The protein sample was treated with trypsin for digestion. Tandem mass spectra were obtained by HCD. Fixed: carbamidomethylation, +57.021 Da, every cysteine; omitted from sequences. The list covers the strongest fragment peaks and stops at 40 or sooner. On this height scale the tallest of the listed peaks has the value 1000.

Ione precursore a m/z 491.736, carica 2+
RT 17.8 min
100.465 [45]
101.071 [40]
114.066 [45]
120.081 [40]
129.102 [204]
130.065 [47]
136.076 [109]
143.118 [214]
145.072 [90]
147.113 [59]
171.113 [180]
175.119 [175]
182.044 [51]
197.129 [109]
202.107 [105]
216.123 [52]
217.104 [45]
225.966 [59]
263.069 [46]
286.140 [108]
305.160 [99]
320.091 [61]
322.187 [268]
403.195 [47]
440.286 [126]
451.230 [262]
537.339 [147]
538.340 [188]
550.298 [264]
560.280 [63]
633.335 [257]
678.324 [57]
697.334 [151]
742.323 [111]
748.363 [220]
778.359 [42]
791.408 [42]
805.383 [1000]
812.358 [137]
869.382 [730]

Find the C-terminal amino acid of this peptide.
Arginine, i.e. R.

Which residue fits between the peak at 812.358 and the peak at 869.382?
The gap is 57.024, which matches glycine (G), residue mass 57.021.

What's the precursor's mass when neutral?
Take the m/z, subtract 1.00728, multiply what remains by 2, and you get 981.457 Da.

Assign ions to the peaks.
175.119 is y_1 +R, 322.187 is y_2 +F, 451.230 is y_3 +E, 550.298 is y_4 +V, 697.334 is y_5 +M[Oxidation], 812.358 is y_6 +D, 869.382 is y_7 +G, 171.113 is b_2 +IG, 286.140 is b_3 +D, 305.160 is y_2-NH3, 633.335 is y_5-CH4SO, 748.363 is y_6-CH4SO, 805.383 is y_7-CH4SO, 143.118 is a_2, 263.069 is int DM[Oxidation], 320.091 is int GDM[Oxidation], 120.081 is immonium F

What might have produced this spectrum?
IGDM[Oxidation]VEFR, 99%

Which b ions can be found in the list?
b2 and b3.

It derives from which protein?
NADH-cytochrome b5 reductase 1 (Cyb5r1, Q9DB73), residues 140 to 147.

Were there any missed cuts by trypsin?
There are none.